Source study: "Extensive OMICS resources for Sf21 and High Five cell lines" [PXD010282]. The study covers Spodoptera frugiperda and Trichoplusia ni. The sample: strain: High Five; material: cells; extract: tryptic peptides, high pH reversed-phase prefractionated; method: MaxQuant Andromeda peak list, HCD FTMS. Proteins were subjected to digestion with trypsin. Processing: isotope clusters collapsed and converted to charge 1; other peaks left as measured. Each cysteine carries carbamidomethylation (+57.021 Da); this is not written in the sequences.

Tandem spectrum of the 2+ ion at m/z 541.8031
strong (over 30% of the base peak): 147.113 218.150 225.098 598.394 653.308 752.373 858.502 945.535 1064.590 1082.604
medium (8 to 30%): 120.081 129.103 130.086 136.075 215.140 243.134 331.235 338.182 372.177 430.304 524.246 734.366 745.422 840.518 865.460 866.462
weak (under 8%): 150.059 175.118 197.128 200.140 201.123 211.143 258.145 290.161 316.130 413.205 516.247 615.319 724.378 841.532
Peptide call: HSLWEVLAK
Certainty: 99%
Modified residues: none; Monoisotopic mass: 1081.5920 Da; Precursor mass error: -0.4 ppm; Share of listed intensity explained: 66%; Backbone bonds with an ion: 7 of 8; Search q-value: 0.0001; Precursor neutral mass: 1081.592 Da; Residues the ladder does not order: W4-E5
Fragment assignments: 129.103 [y1-H2O], 130.086 [y1-NH3], 147.113 [y1], 200.140 [y2-H2O], 201.123 [y2-NH3], 218.150 [y2], 225.098 [b2], 316.130 [int(WE)], 331.235 [y3], 338.182 [b3], 430.304 [y4], 516.247 [int(SLWE)], 653.308 [b5], 724.378 [a6], 734.366 [b6-H2O], 745.422 [y6], 752.373 [b6], 858.502 [y7], 865.460 [b7], 866.462 [b7 M+1], 945.535 [y8], 1082.604 [prec]